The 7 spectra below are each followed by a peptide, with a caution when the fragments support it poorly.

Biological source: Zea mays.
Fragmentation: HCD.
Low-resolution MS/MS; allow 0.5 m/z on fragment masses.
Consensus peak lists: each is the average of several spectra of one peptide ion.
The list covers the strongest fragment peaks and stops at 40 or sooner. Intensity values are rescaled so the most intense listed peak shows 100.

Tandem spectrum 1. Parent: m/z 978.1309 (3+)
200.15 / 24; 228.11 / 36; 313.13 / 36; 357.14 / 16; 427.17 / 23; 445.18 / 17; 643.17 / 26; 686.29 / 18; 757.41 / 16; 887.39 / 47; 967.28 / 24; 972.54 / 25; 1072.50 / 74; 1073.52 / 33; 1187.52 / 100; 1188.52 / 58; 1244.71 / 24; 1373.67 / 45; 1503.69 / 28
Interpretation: GHSYSEIIN(deam)ESVIESVDSLNPFMHAR
Estimated confidence: weak, 45%
Lower-ranked matches: GHSYSEIINESVIESVDSLN(deam)PFMHAR - very weak, 15%
These differ only in where the modification sits.
Peaks accounted for, taking the likeliest candidate: 1187.52 y10+, 1072.50 y9+, 1188.52 y10+ M+1, 887.39 b8+, 1373.67 y12+, 228.11 y2-H2O+, 1073.52 y9+ M+1, 643.17 b6-H2O+ or y5-H2O+, 972.54 precursor-H2O+++, 1244.71 y22++, 427.17 b4-H2O+, 445.18 b4+

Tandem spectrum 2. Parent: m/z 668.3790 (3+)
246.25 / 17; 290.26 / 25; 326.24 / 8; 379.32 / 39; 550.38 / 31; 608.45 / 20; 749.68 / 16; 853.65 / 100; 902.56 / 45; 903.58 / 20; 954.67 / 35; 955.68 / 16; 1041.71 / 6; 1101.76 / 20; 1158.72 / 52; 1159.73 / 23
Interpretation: HVAALGPAGAGFTPHLIFVK
Estimated confidence: strong, 90%
Peaks accounted for: 853.65 y7+, 1158.72 y10+, 902.56 b11+, 379.32 b4+, 954.67 y8+, 290.26 b3-H2O+, 1159.73 y10+ M+1, 1101.76 y9+, 903.58 b11+ M+1, 246.25 y2+, 749.68 b16++, 955.68 y8+ M+1

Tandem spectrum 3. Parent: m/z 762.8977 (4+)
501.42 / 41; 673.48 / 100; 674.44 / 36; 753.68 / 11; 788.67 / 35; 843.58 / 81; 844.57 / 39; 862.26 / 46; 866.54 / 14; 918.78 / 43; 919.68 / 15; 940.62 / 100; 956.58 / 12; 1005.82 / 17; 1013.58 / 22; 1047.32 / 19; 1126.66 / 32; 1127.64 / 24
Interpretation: IGWINYHELPGTGHFLSSVPGLGDNVLR
Estimated confidence: strong, 90%
Peaks accounted for: 940.62 y9+, 673.48 y6+, 843.58 y8+, 862.26 b15++, 918.78 b16++, 501.42 y4+, 844.57 y8+ M+1, 674.44 y6+ M+1, 788.67 b14++, 1126.66 b9+ or y11+, 1013.58 b8+, 1005.82 b18++, 866.54 b7-H2O+

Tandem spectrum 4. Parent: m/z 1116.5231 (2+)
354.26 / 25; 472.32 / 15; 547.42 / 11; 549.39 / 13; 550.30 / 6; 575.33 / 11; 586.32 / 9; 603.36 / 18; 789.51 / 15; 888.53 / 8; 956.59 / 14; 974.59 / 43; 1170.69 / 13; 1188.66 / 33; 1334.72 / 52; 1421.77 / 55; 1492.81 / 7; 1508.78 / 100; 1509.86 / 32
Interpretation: FSGGFDISSFGGVQGGQTMQPK
Estimated confidence: weak, 60%
Peaks accounted for: 1508.78 y15+, 1421.77 y14+, 1334.72 y13+, 974.59 y9+, 1509.86 y15+ M+1, 354.26 y3-H2O+, 789.51 y7+, 956.59 y9-H2O+, 1170.69 y12-NH3+, 586.32 y5-H2O+

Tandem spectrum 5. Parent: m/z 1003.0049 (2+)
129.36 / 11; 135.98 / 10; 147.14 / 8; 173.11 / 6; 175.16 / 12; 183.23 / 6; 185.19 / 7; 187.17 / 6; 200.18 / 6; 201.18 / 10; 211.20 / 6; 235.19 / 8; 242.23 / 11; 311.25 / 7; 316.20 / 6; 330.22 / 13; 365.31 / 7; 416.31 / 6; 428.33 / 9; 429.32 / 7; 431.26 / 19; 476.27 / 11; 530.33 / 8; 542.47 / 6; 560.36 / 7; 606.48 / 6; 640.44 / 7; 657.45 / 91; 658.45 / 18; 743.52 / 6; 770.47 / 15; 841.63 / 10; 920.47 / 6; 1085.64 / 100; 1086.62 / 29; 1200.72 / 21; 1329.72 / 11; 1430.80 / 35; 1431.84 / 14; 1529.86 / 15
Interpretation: FSLQVTEDPFAIPEGAAGR
Estimated confidence: very strong, 99%
Peaks accounted for: 1085.64 y11+, 657.45 y7+, 1430.80 y14+, 1086.62 y11+ M+1, 1200.72 y12+, 431.26 y5+, 1529.86 y15+, 770.47 y8+, 1431.84 y14+ M+1, 330.22 b3-H2O+, 175.16 y1+, 1329.72 y13+, 476.27 b4+, 841.63 y9+, 235.19 b2+, 640.44 y7-NH3+, 560.36 y6+, 542.47 y6-H2O+, 920.47 b8+

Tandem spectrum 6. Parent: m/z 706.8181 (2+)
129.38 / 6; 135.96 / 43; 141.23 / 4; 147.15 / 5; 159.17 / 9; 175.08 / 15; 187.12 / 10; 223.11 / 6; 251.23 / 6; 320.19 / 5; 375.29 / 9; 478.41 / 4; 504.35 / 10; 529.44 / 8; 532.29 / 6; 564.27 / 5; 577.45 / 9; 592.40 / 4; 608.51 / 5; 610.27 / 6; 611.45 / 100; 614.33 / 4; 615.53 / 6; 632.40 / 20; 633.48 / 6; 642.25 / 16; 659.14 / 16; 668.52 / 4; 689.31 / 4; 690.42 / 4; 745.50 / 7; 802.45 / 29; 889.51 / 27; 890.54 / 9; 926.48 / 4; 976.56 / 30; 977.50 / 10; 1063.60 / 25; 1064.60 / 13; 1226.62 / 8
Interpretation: GEYSSSGIQEAER
Estimated confidence: very strong, 99%
Peaks accounted for: 611.45 b6+, 135.96 immonium Y, 976.56 y9+, 802.45 y7+, 889.51 y8+, 1063.60 y10+, 632.40 y5+, 175.08 y1+, 1064.60 y10+ M+1, 504.35 y4+, 187.12 b2+, 977.50 y9+ M+1, 375.29 y3+, 159.17 a2+, 890.54 y8+ M+1, 1226.62 y11+, 745.50 y6+, 633.48 y5+ M+1, 532.29 y10++, 668.52 b7+, 614.33 y5-H2O+

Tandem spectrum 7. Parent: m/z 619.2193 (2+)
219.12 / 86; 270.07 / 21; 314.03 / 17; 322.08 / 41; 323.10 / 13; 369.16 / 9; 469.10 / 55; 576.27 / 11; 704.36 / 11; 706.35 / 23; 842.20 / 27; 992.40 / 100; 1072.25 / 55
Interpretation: HMAEEEDDDF
Estimated confidence: strong, 90%
Peaks accounted for: 469.10 b4+, 1072.25 b9+, 322.08 b3-H2O+, 842.20 b7+